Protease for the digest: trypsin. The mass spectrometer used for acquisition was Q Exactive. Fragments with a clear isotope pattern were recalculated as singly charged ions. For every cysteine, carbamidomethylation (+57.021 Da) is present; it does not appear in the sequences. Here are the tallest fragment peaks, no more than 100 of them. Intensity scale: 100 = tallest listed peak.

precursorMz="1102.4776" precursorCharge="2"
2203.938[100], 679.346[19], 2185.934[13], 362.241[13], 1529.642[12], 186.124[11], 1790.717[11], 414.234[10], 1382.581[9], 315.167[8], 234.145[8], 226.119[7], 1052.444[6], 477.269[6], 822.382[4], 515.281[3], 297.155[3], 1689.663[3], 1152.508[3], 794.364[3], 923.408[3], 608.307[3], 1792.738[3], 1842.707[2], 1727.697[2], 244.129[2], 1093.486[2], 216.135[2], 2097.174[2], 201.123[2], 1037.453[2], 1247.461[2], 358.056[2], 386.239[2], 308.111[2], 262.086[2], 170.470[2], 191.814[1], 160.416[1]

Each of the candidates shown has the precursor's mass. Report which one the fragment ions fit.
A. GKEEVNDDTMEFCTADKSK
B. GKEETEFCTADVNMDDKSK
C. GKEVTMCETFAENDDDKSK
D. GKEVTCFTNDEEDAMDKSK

D
Ion types: b and y; matched: 7 for A, 7 for B, 11 for C and 21 for D.

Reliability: high, 99%
Peaks accounted for:
186.124 b2
201.123 int VT
216.135 y2-H2O
234.145 y2
244.129 int DK
262.086 int TC
297.155 b3-H2O
315.167 b3
362.241 y3
386.239 a4
414.234 b4
477.269 y4
515.281 b5
608.307 y5
679.346 y6
794.364 y7
822.382 b7
923.408 y8
1037.453 b9
1052.444 y9
1093.486 p-H2O^2
1152.508 b10
1382.581 y12
1529.642 y13
1689.663 y14
1727.697 b15
1790.717 y15
1842.707 b16
2203.938 p